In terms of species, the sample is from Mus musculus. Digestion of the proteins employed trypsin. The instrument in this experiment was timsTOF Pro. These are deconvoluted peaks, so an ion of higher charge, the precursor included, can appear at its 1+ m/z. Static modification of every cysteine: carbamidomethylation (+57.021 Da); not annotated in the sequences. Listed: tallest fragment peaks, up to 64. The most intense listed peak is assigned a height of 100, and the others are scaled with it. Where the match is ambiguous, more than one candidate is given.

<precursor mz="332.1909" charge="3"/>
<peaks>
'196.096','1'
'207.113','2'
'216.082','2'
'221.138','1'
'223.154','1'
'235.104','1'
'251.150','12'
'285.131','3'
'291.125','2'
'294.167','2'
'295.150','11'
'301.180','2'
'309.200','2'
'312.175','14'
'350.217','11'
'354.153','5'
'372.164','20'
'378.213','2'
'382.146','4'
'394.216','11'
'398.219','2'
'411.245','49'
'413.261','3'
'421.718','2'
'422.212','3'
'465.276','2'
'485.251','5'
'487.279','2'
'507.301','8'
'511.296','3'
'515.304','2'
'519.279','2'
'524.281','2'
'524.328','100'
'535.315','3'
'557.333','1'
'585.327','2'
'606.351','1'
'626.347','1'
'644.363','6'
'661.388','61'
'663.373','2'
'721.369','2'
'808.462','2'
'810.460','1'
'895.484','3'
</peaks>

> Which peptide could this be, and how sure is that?
1. VSFHLVHR: 0.99

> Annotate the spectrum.
223.154	internal HL-CO
251.150	internal HL
285.131	internal FH
294.167	y2-H2O
295.150	y2-NH3
312.175	y2
350.217	internal HLV
354.153	internal SFH-H2O
372.164	internal SFH
394.216	y3-NH3
398.219	internal FHL
411.245	y3
485.251	internal SFHL
487.279	internal HLVH
507.301	y4-NH3
524.328	y4
644.363	y5-NH3
661.388	y5
808.462	y6
895.484	y7

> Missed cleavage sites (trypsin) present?
The peptide contains none.

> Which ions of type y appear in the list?
y2, y3, y4, y5, y6 and y7.

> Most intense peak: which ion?
m/z 524.328, ion y4, the last 4 residues (LVHR), charge 1+.

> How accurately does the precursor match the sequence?
Using the theoretical m/z of 332.1909, one obtains an error of 0.0 ppm.